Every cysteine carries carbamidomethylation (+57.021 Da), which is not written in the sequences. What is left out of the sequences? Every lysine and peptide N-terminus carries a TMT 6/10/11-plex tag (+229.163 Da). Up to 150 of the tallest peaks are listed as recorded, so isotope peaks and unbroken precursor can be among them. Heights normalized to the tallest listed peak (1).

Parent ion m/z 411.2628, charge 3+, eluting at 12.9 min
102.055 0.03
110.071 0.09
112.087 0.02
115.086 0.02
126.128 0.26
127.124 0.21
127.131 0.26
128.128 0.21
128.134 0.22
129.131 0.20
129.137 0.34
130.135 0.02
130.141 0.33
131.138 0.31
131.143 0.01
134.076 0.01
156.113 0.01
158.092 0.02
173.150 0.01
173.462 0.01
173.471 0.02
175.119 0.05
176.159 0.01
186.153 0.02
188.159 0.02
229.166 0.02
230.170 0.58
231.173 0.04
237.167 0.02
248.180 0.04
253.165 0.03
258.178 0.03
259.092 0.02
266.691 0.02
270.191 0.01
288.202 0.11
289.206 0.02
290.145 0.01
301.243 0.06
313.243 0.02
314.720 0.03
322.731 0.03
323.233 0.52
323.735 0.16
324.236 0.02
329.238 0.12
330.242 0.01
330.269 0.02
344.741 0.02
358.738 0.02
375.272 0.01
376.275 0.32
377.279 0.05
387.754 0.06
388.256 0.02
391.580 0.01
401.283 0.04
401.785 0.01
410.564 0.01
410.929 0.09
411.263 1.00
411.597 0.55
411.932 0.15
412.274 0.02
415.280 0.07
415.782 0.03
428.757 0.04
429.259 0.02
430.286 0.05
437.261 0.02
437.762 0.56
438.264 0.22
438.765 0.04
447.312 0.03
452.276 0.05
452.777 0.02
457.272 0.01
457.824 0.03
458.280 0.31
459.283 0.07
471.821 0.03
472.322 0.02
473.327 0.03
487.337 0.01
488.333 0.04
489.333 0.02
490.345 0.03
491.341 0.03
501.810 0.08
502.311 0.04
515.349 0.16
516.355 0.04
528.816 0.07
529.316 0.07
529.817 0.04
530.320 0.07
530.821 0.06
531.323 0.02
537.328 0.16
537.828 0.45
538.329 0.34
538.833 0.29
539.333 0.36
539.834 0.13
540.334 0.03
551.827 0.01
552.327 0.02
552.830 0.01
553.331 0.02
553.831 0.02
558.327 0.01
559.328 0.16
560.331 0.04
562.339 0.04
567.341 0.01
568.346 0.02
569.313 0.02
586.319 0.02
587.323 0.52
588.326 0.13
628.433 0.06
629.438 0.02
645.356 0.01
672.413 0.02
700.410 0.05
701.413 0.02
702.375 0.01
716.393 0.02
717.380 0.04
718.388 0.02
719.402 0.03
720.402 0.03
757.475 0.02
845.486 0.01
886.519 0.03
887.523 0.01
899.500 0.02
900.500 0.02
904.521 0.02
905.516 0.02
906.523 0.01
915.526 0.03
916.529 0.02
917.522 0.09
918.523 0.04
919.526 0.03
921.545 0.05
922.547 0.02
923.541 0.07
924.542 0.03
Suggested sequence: VEELVGK, 65%
Peak identities: 376.275 -> y1 +K | 266.691 -> y3++ +VG | 323.233 -> y4++ +L | 387.754 -> y5++ +E | 452.276 -> y6++ +E | 329.238 -> b1 +V | 458.280 -> b2 +E | 587.323 -> b3 +E | 700.410 -> b4 +L | 515.349 -> y3-NH3 | 258.178 -> y3-NH3++ | 628.433 -> y4-NH3 | 314.720 -> y4-NH3++ | 757.475 -> y5-NH3 | 886.519 -> y6-NH3 | 569.313 -> b3-H2O | 301.243 -> a1 | 430.286 -> a2 | 559.328 -> a3 | 672.413 -> a4 | 411.263 -> precursor+++ | 102.055 -> E immonium | 230.170 -> whole tag | 126.128 -> tag reporter | 127.124 -> tag reporter | 127.131 -> tag reporter | 128.128 -> tag reporter | 128.134 -> tag reporter | 129.131 -> tag reporter | 129.137 -> tag reporter | 130.135 -> tag reporter | 130.141 -> tag reporter | 131.138 -> tag reporter | 131.143 -> tag reporter | 231.173 -> whole tag isotope | 323.735 -> y4++ isotope | 324.236 -> y4++ 2nd isotope | 330.242 -> b1 isotope | 377.279 -> y1 isotope | 388.256 -> y5++ isotope | 411.597 -> precursor+++ isotope | 411.932 -> precursor+++ 2nd isotope | 452.777 -> y6++ isotope | 459.283 -> b2 isotope | 516.355 -> y3-NH3 isotope | 560.331 -> a3 isotope | 588.326 -> b3 isotope | 629.438 -> y4-NH3 isotope | 701.413 -> b4 isotope | 887.523 -> y6-NH3 isotope

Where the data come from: Biological source: Thermochaetoides thermophila. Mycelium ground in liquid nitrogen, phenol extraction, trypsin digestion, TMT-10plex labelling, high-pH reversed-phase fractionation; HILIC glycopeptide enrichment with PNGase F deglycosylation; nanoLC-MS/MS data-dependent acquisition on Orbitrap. Conditions of this sample: strain: CGMCC 3.17990; material: mycelium; medium: CCM medium; time: 3 days growth; temperature: 30, 50 and 55 °C mixed in one TMT set; fraction: 4. Protein digestion was performed with trypsin. The fragmentation method was HCD, and the measurements were made on Q Exactive Plus.